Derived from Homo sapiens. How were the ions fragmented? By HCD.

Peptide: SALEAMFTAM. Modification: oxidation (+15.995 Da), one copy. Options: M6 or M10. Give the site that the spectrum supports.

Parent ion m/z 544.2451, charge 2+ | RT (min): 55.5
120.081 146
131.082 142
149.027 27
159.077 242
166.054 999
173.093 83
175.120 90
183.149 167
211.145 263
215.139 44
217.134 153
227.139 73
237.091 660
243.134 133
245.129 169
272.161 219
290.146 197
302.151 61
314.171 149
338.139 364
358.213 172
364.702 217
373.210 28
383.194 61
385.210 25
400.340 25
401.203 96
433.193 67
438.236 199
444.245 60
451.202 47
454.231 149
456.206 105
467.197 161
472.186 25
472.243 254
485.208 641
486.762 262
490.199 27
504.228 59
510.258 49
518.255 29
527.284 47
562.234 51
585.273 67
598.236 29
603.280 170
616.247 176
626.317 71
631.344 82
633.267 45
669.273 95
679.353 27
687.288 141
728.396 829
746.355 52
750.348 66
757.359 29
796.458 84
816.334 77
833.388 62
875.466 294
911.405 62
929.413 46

Fits M10, not M6: y1 at 166.054, y2 at 237.091 and y4 at 485.208. Modification site M10, peptide SALEAMFTAM[+15.9949].

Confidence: confident, 99%
Fragment annotation: 120.08 F immonium | 131.08 a2 | 159.08 b2 | 166.05 y1 | 173.09 y2-64 | 215.14 int LE-28 | 237.09 y2 | 243.13 int LE | 272.16 b3 | 314.17 int ALE | 338.14 y3 | 373.21 a4 | 383.19 b4-18 | 385.21 int ALEA | 401.20 b4 | 444.25 a5 | 451.20 int AMFT | 454.23 b5-18 | 467.20 y4-18 | 472.24 b5 | 485.21 y4 | 585.27 b6-18 | 598.24 y5-18 | 603.28 b6 | 616.25 y5 | 669.27 y6-18 | 687.29 y6 | 750.35 b7 | 816.33 y7 | 833.39 b8-18 | 911.41 y8-18 | 929.41 y8